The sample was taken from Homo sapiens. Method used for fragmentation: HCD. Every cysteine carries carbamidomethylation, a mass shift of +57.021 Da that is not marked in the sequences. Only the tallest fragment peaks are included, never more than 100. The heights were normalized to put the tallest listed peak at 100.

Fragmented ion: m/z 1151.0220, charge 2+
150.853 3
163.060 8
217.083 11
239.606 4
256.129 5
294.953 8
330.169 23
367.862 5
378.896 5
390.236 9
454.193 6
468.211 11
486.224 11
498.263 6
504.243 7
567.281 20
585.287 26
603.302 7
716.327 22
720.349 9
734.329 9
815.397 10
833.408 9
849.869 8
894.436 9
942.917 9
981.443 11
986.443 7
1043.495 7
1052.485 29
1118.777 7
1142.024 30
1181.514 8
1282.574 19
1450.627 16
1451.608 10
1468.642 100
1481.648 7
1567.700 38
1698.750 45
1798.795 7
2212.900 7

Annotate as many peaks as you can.
y3 +KDK = 390.236, y6 +SQD = 720.349, y9 +SSS = 981.443, y10 +A = 1052.485, y11 +E = 1181.514, y12 +T = 1282.574, y14 +GE = 1468.642, y15 +V = 1567.700, y16 +M = 1698.750, y16 2+ = 849.869, y18 2+ +SV = 942.917, y19 2+ +S = 986.443, b2 +SE = 217.083, b3 +I = 330.169, b6 +SSV = 603.302, b7 +M = 734.329, b8 +V = 833.408, y14-H2O = 1450.627, y14-NH3 = 1451.608, b5-H2O = 486.224, b6-H2O = 585.287, b7-H2O = 716.327, b8-H2O = 815.397, p-H2O 2+ = 1142.024

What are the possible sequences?
SEISSVMVGETEASSSSQDKDK
Assignment confidence: good, 90%
Alternative assignments: none

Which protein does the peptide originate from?
Serine/threonine-protein phosphatase 4 regulatory subunit 2 (PPP4R2, Q9NY27), residues 266 to 287.

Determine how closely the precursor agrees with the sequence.
Computed m/z 1151.0236, giving -1.4 ppm error.